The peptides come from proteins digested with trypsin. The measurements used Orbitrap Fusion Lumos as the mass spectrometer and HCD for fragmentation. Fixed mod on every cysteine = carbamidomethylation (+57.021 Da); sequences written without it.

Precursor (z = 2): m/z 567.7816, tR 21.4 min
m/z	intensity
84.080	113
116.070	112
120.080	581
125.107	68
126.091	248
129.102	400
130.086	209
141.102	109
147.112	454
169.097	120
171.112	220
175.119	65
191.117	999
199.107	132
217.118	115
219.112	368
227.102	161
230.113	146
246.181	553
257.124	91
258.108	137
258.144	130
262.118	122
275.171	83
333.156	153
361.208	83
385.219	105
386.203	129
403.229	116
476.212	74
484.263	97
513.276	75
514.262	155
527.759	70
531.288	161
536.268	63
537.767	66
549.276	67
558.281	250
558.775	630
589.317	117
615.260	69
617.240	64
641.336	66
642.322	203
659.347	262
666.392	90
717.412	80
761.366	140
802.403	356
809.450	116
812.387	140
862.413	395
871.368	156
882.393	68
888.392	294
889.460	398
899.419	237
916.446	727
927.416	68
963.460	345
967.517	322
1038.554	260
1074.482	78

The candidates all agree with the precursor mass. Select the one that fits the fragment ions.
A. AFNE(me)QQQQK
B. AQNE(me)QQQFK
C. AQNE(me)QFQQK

A (AFNE(me)QQQQK).

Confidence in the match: very likely, 90%
Ions assigned:
a2+ 191.12
y7+ 916.45
prec-H2O++ 558.78
immonium F 120.08
y1+ 147.11
y1-H2O+ 129.10
b2+ 219.11
y6+ 802.40
y5+ 659.35
y7-NH3+ 899.42
y1-NH3+ 130.09
y5-NH3+ 642.32
y4+ 531.29
y4-NH3+ 514.26
b3+ 333.16
int NE(me)-CO 230.11
int NE(me) 258.11
y2-NH3+ 258.14
y3-NH3+ 386.20
int FN 262.12
y3+ 403.23
immonium K-NH3 84.08
y3-H2O+ 385.22
int QQ 257.12
y2+ 275.17
y4-H2O+ 513.28
b4+ 476.21